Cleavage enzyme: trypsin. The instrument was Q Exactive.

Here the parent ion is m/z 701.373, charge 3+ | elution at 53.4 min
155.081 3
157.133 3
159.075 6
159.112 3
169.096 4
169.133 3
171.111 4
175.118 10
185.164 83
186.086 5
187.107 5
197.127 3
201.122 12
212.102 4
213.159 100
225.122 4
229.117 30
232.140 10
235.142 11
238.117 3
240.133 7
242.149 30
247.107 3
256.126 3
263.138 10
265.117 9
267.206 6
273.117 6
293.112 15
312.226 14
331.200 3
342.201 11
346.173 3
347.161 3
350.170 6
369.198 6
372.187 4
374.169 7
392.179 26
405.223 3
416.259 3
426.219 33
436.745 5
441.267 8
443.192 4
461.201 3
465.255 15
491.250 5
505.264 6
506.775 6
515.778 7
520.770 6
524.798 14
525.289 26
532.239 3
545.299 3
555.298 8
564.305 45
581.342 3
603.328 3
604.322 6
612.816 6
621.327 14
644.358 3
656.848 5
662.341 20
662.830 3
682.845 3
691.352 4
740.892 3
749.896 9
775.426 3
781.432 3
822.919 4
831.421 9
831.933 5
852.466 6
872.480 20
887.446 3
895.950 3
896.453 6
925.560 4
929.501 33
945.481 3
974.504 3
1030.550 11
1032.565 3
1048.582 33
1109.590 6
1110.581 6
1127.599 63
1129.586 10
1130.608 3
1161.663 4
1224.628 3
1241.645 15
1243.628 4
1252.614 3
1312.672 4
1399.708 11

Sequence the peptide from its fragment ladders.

The precursor at m/z 701.373 with charge 3+ has a neutral mass of 2101.097 Da.

The y series goes from the C-terminus, and its starting value is water plus a proton (19.018):
y1 175.118: +156.100 = R
y2 232.140: +57.022 = G
y3 369.198: +137.058 = H
y4 426.219: +57.021 = G
y5 525.289: +99.070 = V
y6 662.341: +137.052 = H
y7 775.426: +113.085 = L/I
y8 872.480: +97.054 = P
y9 929.501: +57.021 = G
y10 1030.550: +101.049 = T
y11 1127.599: +97.049 = P
y12 1241.645: +114.046 = N
y13 1312.672: +71.027 = A
y14 1399.708: +87.036 = S
MH+ exceeds the last y ion by 702.40, corresponding to a stretch of undetermined residues

We read the b series from the N-terminus, starting from a proton (1.007):
b2 213.159: +212.152 = maybe L/I + V; order not shown
b3 312.226: +99.067 = V
b4 441.267: +129.041 = E

Across the two ladders, b 441.267 to the complement of y 1399.708: 262.14 = maybe V + Y; order not shown

What the steps support is [gap 212.152]VE[gap 262.14]SANPTGPLHVGHGR; they leave the rest open. I and L are not distinguished.

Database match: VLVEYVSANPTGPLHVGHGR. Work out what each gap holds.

- VL: calculated 212.152, observed 212.152
- YV: calculated 262.132, observed 262.14
The peptide's calculated mass is 2101.107 Da.

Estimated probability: 99%
Assigned peaks:
213.159 b2
185.164 a2
1127.599 y11
564.305 y11²⁺
929.501 y9
426.219 y4
229.117 int. VE
392.179 int. VEY
525.289 y5
662.341 y6
872.480 y8
293.112 int. EY
1241.645 y12
465.255 y9²⁺
621.327 y12²⁺
312.226 b3
201.122 int. VE-CO
1030.550 y10
342.201 int. LVE
235.142 int. YV-CO
1399.708 y14
232.140 y2
175.118 y1
263.138 int. YV
749.896 y15²⁺
831.421 y16²⁺
265.117 int. EY-CO
441.267 b4
555.298 y11-H2O²⁺
515.778 y10²⁺
374.169 int. VEY-H2O
273.117 int. SAN
159.075 int. SA
1110.581 y11-NH3
505.264 int. LVEY
1109.590 y11-H2O
350.170 int. YVS
506.775 y10-H2O²⁺
896.453 y17²⁺ 13C
369.198 y3
612.816 y12-NH3²⁺
491.250 int. VEYV
656.848 y13²⁺
187.107 int. VS
436.745 y8²⁺
186.086 int. AN
372.187 int. VSAN
822.919 y16-NH3²⁺
169.096 int. VS-H2O
1312.672 y13
691.352 y14-H2O²⁺
212.102 int. NP
945.481 y18²⁺
775.426 y7
159.112 int. VS-CO
895.950 y17²⁺
238.117 int. PTG-H2O
1224.628 y12-NH3
256.126 int. PTG
155.081 int. GP
405.223 int. GPLH
740.892 y15-H2O²⁺